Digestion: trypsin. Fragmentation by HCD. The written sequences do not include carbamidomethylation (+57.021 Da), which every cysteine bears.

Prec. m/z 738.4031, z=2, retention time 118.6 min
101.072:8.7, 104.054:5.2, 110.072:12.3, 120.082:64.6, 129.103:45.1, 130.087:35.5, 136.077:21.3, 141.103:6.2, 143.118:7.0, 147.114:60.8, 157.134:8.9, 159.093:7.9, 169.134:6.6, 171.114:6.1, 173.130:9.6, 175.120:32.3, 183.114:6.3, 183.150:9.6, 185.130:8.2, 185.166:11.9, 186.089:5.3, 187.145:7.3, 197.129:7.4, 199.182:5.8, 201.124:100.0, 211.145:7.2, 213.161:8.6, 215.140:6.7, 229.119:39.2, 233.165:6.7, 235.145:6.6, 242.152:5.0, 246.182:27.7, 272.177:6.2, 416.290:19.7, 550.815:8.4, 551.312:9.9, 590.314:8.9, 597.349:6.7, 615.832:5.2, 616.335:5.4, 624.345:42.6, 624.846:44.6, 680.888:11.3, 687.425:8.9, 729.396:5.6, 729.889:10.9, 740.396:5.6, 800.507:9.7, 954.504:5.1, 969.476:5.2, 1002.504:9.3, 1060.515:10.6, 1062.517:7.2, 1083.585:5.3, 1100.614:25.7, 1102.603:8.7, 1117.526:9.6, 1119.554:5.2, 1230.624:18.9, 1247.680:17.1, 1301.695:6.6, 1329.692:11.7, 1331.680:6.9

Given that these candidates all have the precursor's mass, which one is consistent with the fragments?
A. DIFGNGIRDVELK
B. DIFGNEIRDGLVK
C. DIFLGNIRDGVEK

B

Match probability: 0.99
What each peak is: 120.082 Imm-F | 129.103 y1-H2O | 130.087 y1-NH3 | 143.118 internal-GL-CO | 147.114 y1 | 171.114 internal-GL | 185.166 internal-LV-CO | 201.124 a2 | 213.161 internal-LV | 229.119 b2 | 246.182 y2 | 416.290 y4 | 550.815 y10++ | 551.312 y10++ isotope | 615.832 y11-NH3++ | 616.335 y11-NH3++ isotope | 624.345 y11++ | 624.846 y11++ isotope | 680.888 y12++ | 687.425 y6 | 729.396 p-H2O++ | 729.889 p-NH3++ | 800.507 y7 | 1060.515 b9 | 1083.585 y10-NH3 | 1100.614 y10 | 1117.526 b10 | 1230.624 b11 | 1247.680 y11 | 1301.695 a12 | 1329.692 b12